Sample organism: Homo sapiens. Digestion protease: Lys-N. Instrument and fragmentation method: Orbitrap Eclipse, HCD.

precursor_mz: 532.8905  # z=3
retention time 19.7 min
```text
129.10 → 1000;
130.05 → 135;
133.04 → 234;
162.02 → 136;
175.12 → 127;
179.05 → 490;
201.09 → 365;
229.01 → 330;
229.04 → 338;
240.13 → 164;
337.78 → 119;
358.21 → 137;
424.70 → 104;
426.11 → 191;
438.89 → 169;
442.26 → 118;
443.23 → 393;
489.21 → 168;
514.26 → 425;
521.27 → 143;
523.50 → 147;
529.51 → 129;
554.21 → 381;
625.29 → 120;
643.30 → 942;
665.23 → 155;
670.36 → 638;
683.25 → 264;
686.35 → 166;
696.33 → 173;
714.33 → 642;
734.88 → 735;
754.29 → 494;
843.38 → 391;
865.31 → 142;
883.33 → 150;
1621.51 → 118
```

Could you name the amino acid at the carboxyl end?
Cysteine, C.

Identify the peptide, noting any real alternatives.
KGGEAAEAEAEKC[+57.0215]SC[+57.0215]
Confidence: almost certain, 99%

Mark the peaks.
m/z 133.04: immonium C(cam)
m/z 179.05: y1
m/z 201.09: int. EA
m/z 426.11: y3
m/z 443.23: b5
m/z 489.21: int. AEKC[+57.0215]
m/z 514.26: b6
m/z 554.21: y4
m/z 625.29: b7-H2O
m/z 643.30: b7
m/z 665.23: y5-H2O
m/z 683.25: y5
m/z 696.33: b8-H2O
m/z 714.33: b8
m/z 754.29: y6
m/z 843.38: b9
m/z 865.31: y7-H2O
m/z 883.33: y7

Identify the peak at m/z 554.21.
The identity of the m/z 554.21 peak is y4: the last 4 residues (KCSC), charge 1+.

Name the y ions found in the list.
y1, y3, y4, y5, y6 and y7.

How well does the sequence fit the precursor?
Since the calculated m/z is 532.8925, the error works out to -3.7 ppm.

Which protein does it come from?
Metallothionein-3 (MT3, P25713), residues 52 to 66.